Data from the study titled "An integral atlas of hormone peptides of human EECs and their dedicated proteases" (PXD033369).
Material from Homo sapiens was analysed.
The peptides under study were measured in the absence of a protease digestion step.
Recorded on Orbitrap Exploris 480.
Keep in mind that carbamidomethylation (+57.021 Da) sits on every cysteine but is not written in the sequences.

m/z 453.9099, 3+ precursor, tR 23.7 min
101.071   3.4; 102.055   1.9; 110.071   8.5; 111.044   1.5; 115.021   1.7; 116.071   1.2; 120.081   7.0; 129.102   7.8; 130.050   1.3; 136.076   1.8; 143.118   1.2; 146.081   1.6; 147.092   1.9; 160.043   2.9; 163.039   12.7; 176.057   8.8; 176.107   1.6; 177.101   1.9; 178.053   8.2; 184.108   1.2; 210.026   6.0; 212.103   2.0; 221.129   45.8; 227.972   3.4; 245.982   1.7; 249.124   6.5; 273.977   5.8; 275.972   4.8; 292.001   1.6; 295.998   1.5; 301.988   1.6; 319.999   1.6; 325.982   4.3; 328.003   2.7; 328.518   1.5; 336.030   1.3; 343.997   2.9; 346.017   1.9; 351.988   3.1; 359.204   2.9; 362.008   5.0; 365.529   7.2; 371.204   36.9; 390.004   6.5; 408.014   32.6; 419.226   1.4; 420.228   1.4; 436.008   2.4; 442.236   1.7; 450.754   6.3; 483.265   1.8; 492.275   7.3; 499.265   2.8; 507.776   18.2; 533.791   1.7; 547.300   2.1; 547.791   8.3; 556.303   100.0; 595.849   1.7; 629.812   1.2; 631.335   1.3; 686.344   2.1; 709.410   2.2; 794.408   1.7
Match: TFPNSSPGLRRQ
Confidence: 0.90
Next best: none found
Formula: C58H94N20O18
Source protein: Cadherin-1 (CDH1, P12830)
Location: 141-152
Observed mass: 1358.708 Da
Order not shown by the fragments: S5-Q12
Interpreted peaks:
101.071,immonium Q
120.081,immonium F
130.050,y1-NH3
184.108,int PN-CO
212.103,int PN
221.129,a2
249.124,b2
371.204,y10+++
420.228,y11+++
442.236,y8-NH3++
450.754,y8++
499.265,y9-NH3++
507.776,y9++
547.300,y10-H2O++
547.791,y10-NH3++
556.303,y10++
709.410,y6-NH3